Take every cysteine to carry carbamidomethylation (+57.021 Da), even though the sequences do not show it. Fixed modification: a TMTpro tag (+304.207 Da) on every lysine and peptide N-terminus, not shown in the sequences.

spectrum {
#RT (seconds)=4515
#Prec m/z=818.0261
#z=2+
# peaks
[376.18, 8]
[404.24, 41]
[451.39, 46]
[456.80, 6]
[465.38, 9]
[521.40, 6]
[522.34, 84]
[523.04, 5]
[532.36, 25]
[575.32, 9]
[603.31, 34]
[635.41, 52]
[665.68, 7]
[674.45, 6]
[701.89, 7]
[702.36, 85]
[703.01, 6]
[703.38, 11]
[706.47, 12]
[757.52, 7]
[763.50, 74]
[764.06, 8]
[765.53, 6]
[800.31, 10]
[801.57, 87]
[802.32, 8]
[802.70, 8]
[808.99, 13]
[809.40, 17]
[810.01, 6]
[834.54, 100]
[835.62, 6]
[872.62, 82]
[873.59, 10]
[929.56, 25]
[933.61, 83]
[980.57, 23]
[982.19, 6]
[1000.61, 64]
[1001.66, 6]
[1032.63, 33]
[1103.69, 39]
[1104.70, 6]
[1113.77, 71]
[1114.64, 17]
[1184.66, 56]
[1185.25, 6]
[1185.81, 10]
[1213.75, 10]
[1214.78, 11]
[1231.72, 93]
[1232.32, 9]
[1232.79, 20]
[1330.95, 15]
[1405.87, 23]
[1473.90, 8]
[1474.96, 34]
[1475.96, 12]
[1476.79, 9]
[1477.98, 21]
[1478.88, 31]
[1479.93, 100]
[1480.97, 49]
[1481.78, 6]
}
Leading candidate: VQAVVAGAIAK
Reliability: 65%
Other possibilities: VQAVVAGALAK (prob. 30%)
Mass alone cannot separate the I and L versions.
Observed mass: 1634.038 Da
What each peak is (best match): 451.39 (y1), 522.34 (y2), 635.41 (y3), 706.47 (y4), 763.50 (y5), 834.54 (y6), 933.61 (y7), 1032.63 (y8), 1103.69 (y9), 1231.72 (y10), 404.24 (b1), 532.36 (b2), 603.31 (b3), 702.36 (b4), 801.57 (b5), 872.62 (b6), 929.56 (b7), 1000.61 (b8), 1113.77 (b9), 1184.66 (b10), 1213.75 (y10-H2O), 1214.78 (y10-NH3), 376.18 (a1), 575.32 (a3), 674.45 (a4), 808.99 (p-H2O(2+)), 835.62 (y6+i), 873.59 (b6+i), 1001.66 (b8+i), 1104.70 (y9+i), 1114.64 (b9+i)

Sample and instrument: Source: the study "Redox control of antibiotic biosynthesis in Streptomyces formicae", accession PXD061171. Sample organism: Streptomyces formicae. Enzymatic digestion was performed using trypsin. Acquisition details: instrument Orbitrap Eclipse, fragmentation CID. The fragment scans are low resolution (about ±0.5 m/z).